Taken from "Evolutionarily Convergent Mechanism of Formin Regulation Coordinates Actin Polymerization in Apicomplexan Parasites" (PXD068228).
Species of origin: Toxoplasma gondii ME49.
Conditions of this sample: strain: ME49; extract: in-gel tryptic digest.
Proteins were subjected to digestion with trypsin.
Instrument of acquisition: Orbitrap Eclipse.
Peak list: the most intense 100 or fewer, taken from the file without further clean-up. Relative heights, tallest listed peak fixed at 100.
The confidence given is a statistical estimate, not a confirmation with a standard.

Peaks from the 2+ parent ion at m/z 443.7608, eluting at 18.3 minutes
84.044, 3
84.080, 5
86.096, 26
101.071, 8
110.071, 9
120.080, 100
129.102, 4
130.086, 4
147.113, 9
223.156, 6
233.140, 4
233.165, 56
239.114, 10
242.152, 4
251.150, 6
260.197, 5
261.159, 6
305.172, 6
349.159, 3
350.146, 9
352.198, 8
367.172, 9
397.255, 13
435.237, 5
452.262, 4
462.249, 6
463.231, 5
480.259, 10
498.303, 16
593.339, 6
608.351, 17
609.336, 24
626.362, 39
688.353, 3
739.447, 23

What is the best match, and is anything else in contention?
FLQTHIK 99%

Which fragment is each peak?
y1 147.113, y2 260.197, y3 397.255, y4 498.303, y5 626.362, y6 739.447, b2 261.159, y1-H2O 129.102, y1-NH3 130.086, y5-H2O 608.351, y5-NH3 609.336, y5-NH3²⁺ 305.172, a2 233.165, internal-HI-CO 223.156, internal-TH 239.114, internal-LQ 242.152, internal-HI 251.150, internal-QTH-H2O 349.159, internal-THI 352.198, internal-QTH 367.172, internal-LQTH 480.259, Imm-Q-NH3 84.044, Imm-K-NH3 84.080, Imm-L/I 86.096, Imm-Q 101.071, Imm-H 110.071, Imm-F 120.080

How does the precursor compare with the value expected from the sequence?
We calculate m/z 443.7609, so the error is -0.2 ppm.

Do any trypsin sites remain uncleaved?
There are none.